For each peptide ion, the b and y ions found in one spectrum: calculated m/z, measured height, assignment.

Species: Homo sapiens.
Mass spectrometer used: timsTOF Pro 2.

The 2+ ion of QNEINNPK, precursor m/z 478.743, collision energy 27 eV
* [244.166]=92 (y2+)
* [358.208]=86 (y3+)
* [472.251]=100 (y4+)
* [585.336]=76 (y5+)
* [714.378]=37 (y6+)
* [828.421]=57 (y7+)

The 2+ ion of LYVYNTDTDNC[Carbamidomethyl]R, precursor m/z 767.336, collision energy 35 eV
* [277.155]=96 (b2+)
* [449.193]=64 (y3+)
* [539.286]=100 (b4+)
* [564.219]=60 (y4+)
* [665.267]=84 (y5+)
* [780.294]=60 (y6+)
* [881.342]=75 (y7+)
* [995.385]=73 (y8+)
* [1158.448]=84 (y9+)
* [1257.516]=58 (y10+)

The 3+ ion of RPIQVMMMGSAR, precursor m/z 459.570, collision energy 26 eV
* [367.245]=100 (b3+)
* [390.210]=47 (y4+)
* [495.304]=47 (b4+)
* [521.250]=55 (y5+)
* [594.372]=75 (b5+)
* [652.291]=86 (y6+)
* [725.413]=61 (b6+)
* [783.331]=40 (y7+)
* [856.453]=55 (b7+)
* [882.399]=12 (y8+)
* [987.494]=28 (b8+)

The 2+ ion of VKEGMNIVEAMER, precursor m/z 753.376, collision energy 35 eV
* [304.162]=90 (y2+)
* [357.213]=100 (b3+)
* [435.202]=90 (y3+)
* [506.239]=78 (y4+)
* [545.275]=82 (b5+)
* [635.282]=52 (y5+)
* [659.318]=78 (b6+)
* [734.350]=64 (y6+)
* [772.402]=88 (b7+)
* [847.434]=81 (y7+)
* [961.477]=66 (y8+)
* [1149.539]=45 (y10+)
* [1278.582]=79 (y11+)

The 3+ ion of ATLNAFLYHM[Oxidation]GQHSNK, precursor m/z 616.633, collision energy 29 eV
* [348.188]=70 (y3+)
* [471.256]=39 (b5+)
* [689.322]=41 (y11++)
* [724.841]=70 (y12++)
* [781.862]=53 (y13++)
* [838.404]=100 (y14++)
* [888.928]=67 (y15++)
* [954.421]=48 (y8+)
* [1117.484]=43 (y9+)

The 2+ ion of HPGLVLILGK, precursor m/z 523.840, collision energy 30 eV
* [204.134]=100 (y2+)
* [317.218]=64 (y3+)
* [504.293]=44 (b5+)
* [543.386]=35 (y5+)
* [617.377]=58 (b6+)
* [642.455]=30 (y6+)
* [730.461]=58 (b7+)
* [812.560]=58 (y8+)
* [843.545]=97 (b8+)
* [900.567]=46 (b9+)
* [909.613]=66 (y9+)

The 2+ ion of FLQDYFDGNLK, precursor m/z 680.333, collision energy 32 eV
* [261.160]=73 (b2+)
* [431.261]=96 (y4+)
* [504.245]=72 (b4+)
* [546.288]=61 (y5+)
* [693.357]=100 (y6+)
* [856.420]=52 (y7+)
* [971.447]=57 (y8+)
* [1099.505]=50 (y9+)
* [1100.468]=58 (b9+)
* [1212.589]=46 (y10+)
* [1213.552]=56 (b10+)

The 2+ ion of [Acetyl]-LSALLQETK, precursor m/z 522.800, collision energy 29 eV
* [314.171]=75 (b3+)
* [427.255]=31 (b4+)
* [505.262]=100 (y4+)
* [618.346]=87 (y5+)
* [802.467]=89 (y7+)
* [889.499]=88 (y8+)

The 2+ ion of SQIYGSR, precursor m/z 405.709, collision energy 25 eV
* [216.098]=36 (b2+)
* [319.172]=100 (y3+)
* [482.236]=89 (y4+)
* [595.320]=82 (y5+)
* [723.378]=60 (y6+)

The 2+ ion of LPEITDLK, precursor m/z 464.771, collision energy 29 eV
* [211.144]=86 (b2+)
* [453.271]=98 (b4+)
* [476.271]=85 (y4+)
* [554.318]=56 (b5+)
* [718.398]=84 (y6+)
* [815.451]=100 (y7+)

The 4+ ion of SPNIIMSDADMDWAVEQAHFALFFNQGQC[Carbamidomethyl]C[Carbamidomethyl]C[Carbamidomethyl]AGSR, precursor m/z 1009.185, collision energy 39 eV
* [319.172]=90 (y3+)
* [412.219]=52 (b4+)
* [435.654]=51 (y7++)
* [499.684]=49 (y8++)
* [525.303]=63 (b5+)
* [592.224]=68 (y10++)
* [656.344]=44 (b6+)
* [710.271]=64 (y6+)
* [722.779]=63 (y12++)
* [743.376]=44 (b7+)
* [796.314]=6 (y13++)
* [858.403]=72 (b8+)
* [870.302]=35 (y7+)
* [998.360]=53 (y8+)
* [1055.382]=49 (y9+)
* [1183.440]=27 (y10+)
* [1222.057]=100 (b22++)
* [1244.041]=60 (y21++)
* [1369.125]=46 (b24++)
* [1444.552]=35 (y12+)
* [1490.176]=30 (b26++)
* [1547.651]=49 (b14+)

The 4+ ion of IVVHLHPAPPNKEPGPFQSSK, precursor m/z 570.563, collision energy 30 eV
* [350.219]=86 (b6++)
* [424.219]=79 (y8++)
* [434.264]=68 (b8++)
* [552.788]=48 (y10++)
* [562.371]=39 (b5+)
* [693.357]=26 (y6+)
* [699.430]=34 (b6+)
* [706.862]=65 (y13++)
* [716.907]=100 (b13++)
* [750.378]=41 (y7+)
* [790.907]=60 (y15++)
* [847.431]=37 (y8+)
* [859.436]=56 (y16++)
* [867.520]=47 (b8+)